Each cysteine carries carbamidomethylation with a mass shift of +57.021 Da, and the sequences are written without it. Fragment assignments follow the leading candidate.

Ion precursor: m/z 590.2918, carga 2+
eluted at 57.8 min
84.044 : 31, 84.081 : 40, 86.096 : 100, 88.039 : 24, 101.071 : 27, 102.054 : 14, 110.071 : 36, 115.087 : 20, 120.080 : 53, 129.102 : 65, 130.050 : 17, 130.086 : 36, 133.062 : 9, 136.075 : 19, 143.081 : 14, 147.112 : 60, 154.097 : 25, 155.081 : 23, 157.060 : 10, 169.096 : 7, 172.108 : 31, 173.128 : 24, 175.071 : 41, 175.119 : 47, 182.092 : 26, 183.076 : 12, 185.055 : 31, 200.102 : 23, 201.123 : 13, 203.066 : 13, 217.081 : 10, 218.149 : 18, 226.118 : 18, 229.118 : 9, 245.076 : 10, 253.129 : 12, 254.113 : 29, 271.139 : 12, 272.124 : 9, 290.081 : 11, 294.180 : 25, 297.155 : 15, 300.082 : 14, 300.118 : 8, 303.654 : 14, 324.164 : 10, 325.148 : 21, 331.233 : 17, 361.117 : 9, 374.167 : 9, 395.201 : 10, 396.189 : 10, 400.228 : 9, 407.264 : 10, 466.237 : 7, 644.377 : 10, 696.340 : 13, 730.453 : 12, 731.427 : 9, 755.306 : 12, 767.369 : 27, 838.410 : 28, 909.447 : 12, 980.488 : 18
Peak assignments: y_1 147.112, y_2 294.180, y_3 407.264, y_5 696.340, y_6 767.369, y_7 838.410, y_8 909.447, y_9 980.488, b_2 200.102, b_3 271.139, y_1-18 129.102, y_1-17 130.086, b_2-18 182.092, b_2-17 183.076, b_3-18 253.129, b_3-17 254.113, b_4-18 324.164, b_4-17 325.148, b_5-18 395.201, b_5-17 396.189, b_6-18 466.237, b_8-18 755.306, a_1 101.071, a_2 172.108, AA-28 internal 115.087, AA internal 143.081, CQ[+0.9840] internal 290.081, ACQ[+0.9840] internal 361.117, Imm-Q-17 84.044, Imm-K-17 84.081, Imm-L/I 86.096, Imm-F 120.080
Peptide call: QAAAAACQ[+0.9840]LFK (prob. 0.99)
Mods: deamidation on Q8 | Formula: C51H82N14O16S | Bonds covered: 8 of 10 | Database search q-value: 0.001 | Source protein: ATP-dependent RNA helicase DHX30 (DHX30, Q7L2E3) | Residues the ladder does not order: Q1-A2, C7-Q8

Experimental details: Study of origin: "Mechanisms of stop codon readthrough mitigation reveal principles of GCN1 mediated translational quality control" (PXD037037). The study's record names Caenorhabditis elegans and Homo sapiens. The digestion used trypsin. MS instrument: Q Exactive HF | fragmentation: HCD.